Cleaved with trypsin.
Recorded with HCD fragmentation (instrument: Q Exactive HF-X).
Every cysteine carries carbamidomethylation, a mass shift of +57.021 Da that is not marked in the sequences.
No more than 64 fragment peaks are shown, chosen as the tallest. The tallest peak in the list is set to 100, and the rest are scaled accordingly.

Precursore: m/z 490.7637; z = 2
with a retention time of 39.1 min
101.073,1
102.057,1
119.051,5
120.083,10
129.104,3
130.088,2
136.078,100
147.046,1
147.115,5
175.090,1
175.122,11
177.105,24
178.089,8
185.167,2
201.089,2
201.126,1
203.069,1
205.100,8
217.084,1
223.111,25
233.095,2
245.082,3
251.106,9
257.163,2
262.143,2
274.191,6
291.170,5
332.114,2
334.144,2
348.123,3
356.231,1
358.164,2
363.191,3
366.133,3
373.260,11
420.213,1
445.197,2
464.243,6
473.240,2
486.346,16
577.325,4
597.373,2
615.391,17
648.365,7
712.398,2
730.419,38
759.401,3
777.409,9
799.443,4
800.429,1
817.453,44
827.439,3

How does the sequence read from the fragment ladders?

The neutral mass of the precursor (m/z 490.7637, 2+) is 979.513 Da.

y-ion series, C-terminus onward, starting at 19.018 (water plus a proton):
y1 175.122: +156.104 = R
y2 274.191: +99.069 = V
y3 373.260: +99.069 = V
y4 486.346: +113.086 = L/I
y5 615.391: +129.045 = E
y6 730.419: +115.028 = D
y7 817.453: +87.034 = S
Last y ion to whole peptide (MH+): 163.07 = Y

The b series goes from the N-terminus, and its starting value is a proton (1.007):
b2 251.106: +250.099 = a gap that could be S + Y
b3 366.133: +115.027 = D

Matched to YSDELVVR, 979.497 Da calc. Telling L from I takes more than these masses.

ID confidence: 0.99
Assignments:
imm E 102.06
imm Y 136.08
y1+ 175.12
int(SD) 203.07
int(DE-CO) 217.08
a2+ 223.11
b2-H2O+ 233.10
int(DE) 245.08
b2+ 251.11
y2-NH3+ 257.16
y2+ 274.19
int(SDE) 332.11
b3-H2O+ 348.12
y3-NH3+ 356.23
int(DEL) 358.16
b3+ 366.13
y3+ 373.26
int(SDEL) 445.20
y4+ 486.35
y5+ 615.39
y6+ 730.42
y7-H2O+ 799.44
y7-NH3+ 800.43
y7+ 817.45
Another precursor seems to contribute: GFEALTTDK/2 at m/z 491.26, with y1+ 147.12, b2+ 205.10, y2+ 262.14, b3+ 334.14, y3+ 363.19, y4+ 464.24, y5+ 577.33, y6+ 648.37, y7+ 777.41